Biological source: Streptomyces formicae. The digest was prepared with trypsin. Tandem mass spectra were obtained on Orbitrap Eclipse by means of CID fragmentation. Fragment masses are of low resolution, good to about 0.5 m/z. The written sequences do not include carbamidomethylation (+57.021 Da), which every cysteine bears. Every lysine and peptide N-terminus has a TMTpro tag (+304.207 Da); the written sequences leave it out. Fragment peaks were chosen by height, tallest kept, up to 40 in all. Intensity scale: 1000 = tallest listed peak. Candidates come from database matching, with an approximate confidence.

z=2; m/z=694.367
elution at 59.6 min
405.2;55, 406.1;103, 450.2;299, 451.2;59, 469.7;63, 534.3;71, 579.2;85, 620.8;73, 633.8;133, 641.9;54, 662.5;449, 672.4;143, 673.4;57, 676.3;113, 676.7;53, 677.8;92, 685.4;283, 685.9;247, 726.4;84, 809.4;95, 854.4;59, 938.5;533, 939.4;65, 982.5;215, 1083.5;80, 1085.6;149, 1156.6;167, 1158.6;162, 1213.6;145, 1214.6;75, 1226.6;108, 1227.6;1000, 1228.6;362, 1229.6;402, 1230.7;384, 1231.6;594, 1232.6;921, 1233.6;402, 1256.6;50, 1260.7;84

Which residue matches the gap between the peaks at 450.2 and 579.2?
The difference is 129.0, which corresponds to glutamate (E), residue mass 129.0.

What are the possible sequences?
TQQFEFAGR (prob. 0.99)

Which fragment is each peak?
b5	938.5
b3	662.5
y4	450.2
prec-H2O^2	685.4
y8	982.5
b7	1156.6
b6	1085.6
b8	1213.6
b1	406.1
b4	809.4
y5	579.2
y6	726.4
b8 13C	1214.6
b2	534.3
b5 13C	939.4
y7	854.4
y4 13C	451.2

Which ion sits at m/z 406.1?
You are looking at b1 at m/z 406.1, which corresponds to the first residue (T), charge 1+.

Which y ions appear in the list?
y4, y5, y6, y7 and y8.

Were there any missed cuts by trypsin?
None.

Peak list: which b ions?
b1, b2, b3, b4, b5, b6, b7 and b8.